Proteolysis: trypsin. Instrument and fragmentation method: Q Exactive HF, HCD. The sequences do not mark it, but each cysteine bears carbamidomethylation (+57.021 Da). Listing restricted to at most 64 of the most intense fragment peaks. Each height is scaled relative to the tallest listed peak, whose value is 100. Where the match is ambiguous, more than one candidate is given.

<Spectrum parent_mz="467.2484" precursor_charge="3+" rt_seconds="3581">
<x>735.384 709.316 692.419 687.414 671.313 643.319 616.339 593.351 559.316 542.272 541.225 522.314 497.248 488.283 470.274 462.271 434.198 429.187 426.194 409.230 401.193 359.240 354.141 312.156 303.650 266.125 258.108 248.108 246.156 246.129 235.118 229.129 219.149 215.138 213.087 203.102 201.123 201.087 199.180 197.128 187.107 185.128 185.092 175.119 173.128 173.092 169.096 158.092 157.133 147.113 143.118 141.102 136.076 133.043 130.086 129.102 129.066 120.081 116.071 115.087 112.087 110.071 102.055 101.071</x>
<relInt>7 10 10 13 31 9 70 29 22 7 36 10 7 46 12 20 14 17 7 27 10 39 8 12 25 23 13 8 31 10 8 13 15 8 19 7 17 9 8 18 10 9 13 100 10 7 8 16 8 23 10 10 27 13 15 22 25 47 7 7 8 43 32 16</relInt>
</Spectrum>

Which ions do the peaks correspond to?
a2	101.071
imm E	102.055
imm H	110.071
imm R-NH3	112.087
b2	129.066
imm Y	136.076
IA-CO internal	157.133
y1-NH3	158.092
AE-CO internal	173.092
y1	175.119
IA internal	185.128
AE internal	201.087
y2-NH3	229.129
y2	246.156
GAE internal	258.108
b3	266.125
y3	359.240
a4	401.193
b4	429.187
y4-H2O	470.274
y4	488.283
b5	542.272
y5	559.316
y6	616.339
a6	643.319
b6	671.313

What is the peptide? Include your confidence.
AGHYLELGAEIAR
Reliability: 0.99
Not ruled out: nothing close

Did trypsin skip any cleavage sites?
There are none.

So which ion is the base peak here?
Peak at m/z 175.119, assigned y1: the last residue (R), charge 1+.

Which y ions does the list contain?
y1, y2, y3, y4, y5 and y6.

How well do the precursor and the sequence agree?
The calculated m/z equals 467.2491; accordingly, the error equals -1.6 ppm.